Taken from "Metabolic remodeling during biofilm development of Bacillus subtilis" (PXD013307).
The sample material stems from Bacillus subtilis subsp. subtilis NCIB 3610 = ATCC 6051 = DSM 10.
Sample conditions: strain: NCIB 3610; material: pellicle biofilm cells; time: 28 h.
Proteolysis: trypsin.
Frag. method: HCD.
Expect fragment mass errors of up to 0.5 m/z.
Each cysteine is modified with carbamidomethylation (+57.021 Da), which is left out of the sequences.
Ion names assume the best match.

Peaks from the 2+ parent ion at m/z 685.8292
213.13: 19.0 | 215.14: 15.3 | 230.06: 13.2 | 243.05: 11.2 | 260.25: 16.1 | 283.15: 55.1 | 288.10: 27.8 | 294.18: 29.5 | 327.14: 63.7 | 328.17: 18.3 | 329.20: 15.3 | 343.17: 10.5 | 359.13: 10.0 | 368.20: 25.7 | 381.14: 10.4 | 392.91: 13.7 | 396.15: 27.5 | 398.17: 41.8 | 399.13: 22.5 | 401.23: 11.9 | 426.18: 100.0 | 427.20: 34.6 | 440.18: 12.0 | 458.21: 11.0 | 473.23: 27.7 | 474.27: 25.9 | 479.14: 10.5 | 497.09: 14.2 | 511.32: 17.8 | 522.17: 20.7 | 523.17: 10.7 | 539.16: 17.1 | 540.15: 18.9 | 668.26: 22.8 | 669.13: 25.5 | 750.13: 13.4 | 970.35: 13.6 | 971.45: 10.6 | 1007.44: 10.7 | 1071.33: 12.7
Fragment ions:
294.18: y(2) +M(ox)K
392.91: y(3) +V
522.17: y(4) +E
750.13: y(6) +DI
970.35: y(8) +GY
1071.33: y(9) +T
401.23: b(4)
458.21: b(5) +G
440.18: b(5)-H2O
971.45: y(8)+i
Peptide call: GELTGYDIEVM(ox)K - high, 90%
Formula: C59H95N13O22S; Calculated monoisotopic mass: 1369.6435 Da; Mass error: +0.2 ppm; Bond coverage: 7 of 11; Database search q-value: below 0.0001; Source protein: L-cystine-binding protein TcyJ (tcyJ, O34406); Organism: Bacillus subtilis; Measured neutral mass: 1369.644 Da; Order not fixed by the main ion series: G1-L3, D7-I8, M11-K12